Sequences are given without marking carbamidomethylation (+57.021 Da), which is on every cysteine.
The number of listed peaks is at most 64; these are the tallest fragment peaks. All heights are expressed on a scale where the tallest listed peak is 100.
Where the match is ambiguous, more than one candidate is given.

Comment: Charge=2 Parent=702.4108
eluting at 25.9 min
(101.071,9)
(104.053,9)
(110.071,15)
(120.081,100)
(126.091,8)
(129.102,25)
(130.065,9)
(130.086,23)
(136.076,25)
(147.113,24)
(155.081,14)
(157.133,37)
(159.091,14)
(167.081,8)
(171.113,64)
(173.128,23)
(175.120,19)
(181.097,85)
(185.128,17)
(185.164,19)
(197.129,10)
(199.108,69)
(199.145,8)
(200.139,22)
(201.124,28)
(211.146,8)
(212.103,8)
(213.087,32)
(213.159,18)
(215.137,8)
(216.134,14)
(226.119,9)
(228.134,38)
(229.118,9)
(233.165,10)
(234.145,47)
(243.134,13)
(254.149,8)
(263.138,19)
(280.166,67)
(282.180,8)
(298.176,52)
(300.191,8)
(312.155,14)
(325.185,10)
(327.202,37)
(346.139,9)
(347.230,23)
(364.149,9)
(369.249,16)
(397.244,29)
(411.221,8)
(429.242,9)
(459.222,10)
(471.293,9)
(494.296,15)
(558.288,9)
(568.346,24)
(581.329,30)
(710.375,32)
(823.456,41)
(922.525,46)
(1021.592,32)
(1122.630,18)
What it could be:
1. LAPTVVIESFLSK - 99%
Mods: none; Elemental formula: C66H110N14O19; Backbone bonds with an ion: 11 of 12; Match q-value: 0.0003; Measured neutral mass: 1402.807 Da
Annotated peaks:
120.081,imm(F)
129.102,y1-H2O
130.086,y1-NH3
147.113,y1
157.133,a2
185.128,b2
216.134,y2-H2O
234.145,y2
280.166,int(PTV-H2O)
282.180,b3
298.176,int(PTV)
300.191,int(TVV)
346.139,int(ESF-H2O)
347.230,y3
364.149,int(ESF)
397.244,int(PTVV)
494.296,y4
581.329,y5
710.375,y6
823.456,y7
922.525,y8
1021.592,y9
1122.630,y10

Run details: Cleaved with trypsin. Measured on Q Exactive (HCD).